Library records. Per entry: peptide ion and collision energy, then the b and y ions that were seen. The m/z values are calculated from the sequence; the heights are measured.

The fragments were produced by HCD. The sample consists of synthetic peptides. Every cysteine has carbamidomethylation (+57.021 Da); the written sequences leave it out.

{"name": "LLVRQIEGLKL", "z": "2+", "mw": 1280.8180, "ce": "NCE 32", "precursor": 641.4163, "peakList": [[132.102,20,"y1"],[227.175,60,"b2"],[260.197,310,"y2"],[373.281,20,"y3"],[426.769,10,"b7^2+"],[430.302,60,"y4"],[455.279,20,"b8^2+"],[482.345,40,"b4"],[559.345,30,"y5"],[575.869,20,"b10^2+"],[584.874,240,"y10^2+"],[610.404,30,"b5"],[723.488,70,"b6"],[852.530,240,"b7"],[909.552,410,"b8"],[956.589,20,"y8"],[1022.636,1000,"b9"],[1055.657,40,"y9"],[1150.731,20,"b10"]]}

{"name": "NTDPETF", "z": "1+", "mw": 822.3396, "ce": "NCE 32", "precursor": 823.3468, "peakList": [[166.086,180,"y1"],[216.098,530,"b2"],[267.134,450,"y2"],[331.125,190,"b3"],[396.177,80,"y3"],[428.178,70,"b4"],[493.229,1000,"y4"],[557.220,70,"b5"],[608.256,60,"y5"],[658.268,100,"b6"]]}

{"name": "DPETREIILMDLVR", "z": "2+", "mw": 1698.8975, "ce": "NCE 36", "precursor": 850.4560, "peakList": [[175.119,170,"y1"],[274.187,10,"y2"],[387.271,210,"y3"],[599.810,30,"b10^2+"],[679.895,250,"y11^2+"],[746.423,50,"y6"],[792.943,1000,"y13^2+"],[859.507,60,"y7"],[972.591,50,"y8"],[1101.634,60,"y9"],[1198.614,140,"b10"],[1313.641,40,"b11"]]}

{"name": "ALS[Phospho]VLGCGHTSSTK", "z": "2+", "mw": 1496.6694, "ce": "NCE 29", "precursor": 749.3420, "peakList": [[147.113,70,"y1"],[185.128,70,"b2"],[248.160,40,"y2"],[335.193,50,"y3"],[352.127,100,"b3"],[422.225,90,"y4"],[451.195,30,"b4"],[467.706,30,"y9^2+"],[523.272,100,"y5"],[524.248,130,"y10^2+"],[573.782,120,"y11^2+"],[657.281,150,"y12^2+"],[660.331,60,"y6"],[717.353,180,"y7"],[877.383,190,"y8"],[934.405,1000,"y9"],[1047.489,690,"y10"],[1146.557,170,"y11"],[1313.556,40,"y12"]]}

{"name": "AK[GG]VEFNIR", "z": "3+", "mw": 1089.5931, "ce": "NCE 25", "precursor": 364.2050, "peakList": [[175.119,210,"y1"],[275.161,50,"y4^2+"],[288.203,280,"y2"],[314.182,270,"b2"],[389.216,30,"y6^2+"],[402.246,540,"y3"],[413.251,190,"b3"],[510.285,40,"y7^2+"],[542.293,130,"b4"],[549.314,1000,"y4"],[678.357,480,"y5"],[689.362,40,"b5"],[777.425,210,"y6"]]}

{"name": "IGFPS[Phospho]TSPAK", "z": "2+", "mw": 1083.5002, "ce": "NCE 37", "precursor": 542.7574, "peakList": [[147.113,1000,"y1"],[171.113,490,"b2"],[218.150,130,"y2"],[315.203,830,"y3"],[384.170,860,"y7^2+"],[402.235,190,"y4"],[503.282,190,"y5"],[767.333,90,"y7"]]}

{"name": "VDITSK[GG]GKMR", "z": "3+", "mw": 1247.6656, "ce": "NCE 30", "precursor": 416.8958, "peakList": [[175.119,120,"y1"],[215.103,220,"b2"],[306.159,90,"y2"],[367.211,130,"y5^2+"],[410.727,400,"y6^2+"],[429.234,10,"b4"],[434.254,40,"y3"],[461.250,1000,"y7^2+"],[491.276,380,"y4"],[517.792,430,"y8^2+"],[537.784,20,"b9^2+"],[575.306,620,"y9^2+"],[733.414,150,"y5"],[820.446,370,"y6"],[921.493,390,"y7"]]}

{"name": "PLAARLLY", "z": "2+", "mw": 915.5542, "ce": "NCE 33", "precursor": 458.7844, "peakList": [[182.081,60,"y1"],[211.144,130,"b2"],[255.163,20,"b5^2+"],[282.181,20,"b3"],[295.165,10,"y2"],[311.705,30,"b6^2+"],[368.247,30,"b7^2+"],[509.319,20,"b5"],[564.350,20,"y4"],[622.404,30,"b6"],[635.388,120,"y5"],[706.425,1000,"y6"],[735.488,40,"b7"],[819.509,570,"y7"]]}

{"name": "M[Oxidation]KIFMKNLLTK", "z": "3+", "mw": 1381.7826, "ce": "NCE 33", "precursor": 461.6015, "peakList": [[147.113,875,"y1"],[195.114,62,"b3^2+"],[237.668,31,"y4^2+"],[248.160,1000,"y2"],[268.649,16,"b4^2+"],[276.138,375,"b2"],[358.737,109,"y6^2+"],[361.245,531,"y3"],[389.222,422,"b3"],[424.257,141,"y7^2+"],[455.238,156,"b7^2+"],[474.329,406,"y4"],[497.791,656,"y8^2+"],[511.780,156,"b8^2+"],[536.290,359,"b4"],[554.333,594,"y9^2+"],[568.322,47,"b9^2+"],[588.372,875,"y5"],[618.381,109,"y10^2+"],[667.331,219,"b5"],[716.466,422,"y6"],[795.426,62,"b6"],[847.507,234,"y7"],[994.575,141,"y8"],[1022.553,16,"b8"],[1107.659,31,"y9"]]}